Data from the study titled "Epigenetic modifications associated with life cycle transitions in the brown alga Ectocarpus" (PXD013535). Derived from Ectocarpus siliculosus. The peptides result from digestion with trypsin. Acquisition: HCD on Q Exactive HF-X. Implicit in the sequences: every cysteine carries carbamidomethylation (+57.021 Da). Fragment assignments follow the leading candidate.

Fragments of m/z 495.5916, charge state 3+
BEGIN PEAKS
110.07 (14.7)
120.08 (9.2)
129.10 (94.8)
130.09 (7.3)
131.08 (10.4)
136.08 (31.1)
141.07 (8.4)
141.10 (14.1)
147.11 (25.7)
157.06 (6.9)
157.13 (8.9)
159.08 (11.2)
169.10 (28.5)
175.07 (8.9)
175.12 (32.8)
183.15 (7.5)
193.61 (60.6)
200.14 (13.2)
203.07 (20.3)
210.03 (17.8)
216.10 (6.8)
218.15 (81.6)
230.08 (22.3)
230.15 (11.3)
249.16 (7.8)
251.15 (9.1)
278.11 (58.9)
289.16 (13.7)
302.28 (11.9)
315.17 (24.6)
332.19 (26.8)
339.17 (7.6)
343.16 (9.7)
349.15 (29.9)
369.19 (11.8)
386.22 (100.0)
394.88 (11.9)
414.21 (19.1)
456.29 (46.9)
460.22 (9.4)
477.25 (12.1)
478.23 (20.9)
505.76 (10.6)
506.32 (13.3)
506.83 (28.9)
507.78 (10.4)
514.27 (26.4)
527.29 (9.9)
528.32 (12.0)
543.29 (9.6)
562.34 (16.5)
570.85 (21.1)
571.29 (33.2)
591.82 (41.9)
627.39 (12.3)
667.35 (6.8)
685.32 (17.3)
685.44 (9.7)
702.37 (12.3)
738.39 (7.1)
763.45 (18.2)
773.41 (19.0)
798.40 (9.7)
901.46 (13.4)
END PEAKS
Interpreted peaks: 175.12 y1 +R, 289.16 y3 +GG, 386.22 y4 +P, 193.61 y4²⁺, 514.27 y6 +GA, 414.21 b3 +LYH, 369.19 y4-NH3, 738.39 b7-H2O, 477.25 b10-H2O²⁺, 505.76 b11-H2O²⁺, 249.16 a2, 216.10 internal SAG, 110.07 imm. H, 136.08 imm. Y
Proposed sequence: LYHLASAGTGGAPGGR
Conf.: 0.90
Alternative assignments: none found
Modified residues: none
Calculated monoisotopic mass: 1483.7532 Da
Error: -0.1 ppm
Intensity explained: 26%
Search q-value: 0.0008
From protein: Uncharacterized protein (Esi_0403_0002, D7G0H7)
Species: Ectocarpus siliculosus
Order not shown by the fragments: L1-H3, L4-G10, G11-A12